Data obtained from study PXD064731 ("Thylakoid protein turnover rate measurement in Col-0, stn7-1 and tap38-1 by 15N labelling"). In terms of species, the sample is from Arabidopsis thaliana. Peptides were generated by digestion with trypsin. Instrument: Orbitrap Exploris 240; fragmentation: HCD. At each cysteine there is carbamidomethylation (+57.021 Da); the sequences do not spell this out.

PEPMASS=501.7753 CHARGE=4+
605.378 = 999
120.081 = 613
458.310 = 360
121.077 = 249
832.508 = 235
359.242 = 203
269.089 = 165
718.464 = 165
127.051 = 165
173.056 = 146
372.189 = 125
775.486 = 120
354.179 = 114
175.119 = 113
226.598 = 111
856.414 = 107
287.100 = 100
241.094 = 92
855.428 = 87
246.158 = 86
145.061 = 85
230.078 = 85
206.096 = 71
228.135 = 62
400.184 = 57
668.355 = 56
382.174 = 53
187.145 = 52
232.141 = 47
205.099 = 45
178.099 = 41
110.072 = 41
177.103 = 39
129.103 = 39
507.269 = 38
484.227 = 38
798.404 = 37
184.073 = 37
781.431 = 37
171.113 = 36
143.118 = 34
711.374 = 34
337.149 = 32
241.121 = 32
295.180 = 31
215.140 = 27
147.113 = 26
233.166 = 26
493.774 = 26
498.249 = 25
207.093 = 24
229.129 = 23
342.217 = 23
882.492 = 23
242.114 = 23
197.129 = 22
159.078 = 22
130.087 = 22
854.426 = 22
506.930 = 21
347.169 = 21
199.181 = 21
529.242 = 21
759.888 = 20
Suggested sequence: ASTIIPTMIGHTIAIHN[Deamidated]GR [0.90]
Matched intensity: 9% | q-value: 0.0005 | Organism: Arabidopsis thaliana | Neutral mass: 2003.072 Da
Peak identities:
175.12  y1
232.14  y2
347.17  y3
484.23  y4
668.36  y6
781.43  y7
882.49  y8
711.37  y13^2
759.89  y14^2
506.93  y14^3
159.08  b2
242.11  b3-H2O
110.07  imm H
507.27  y14^3 isotope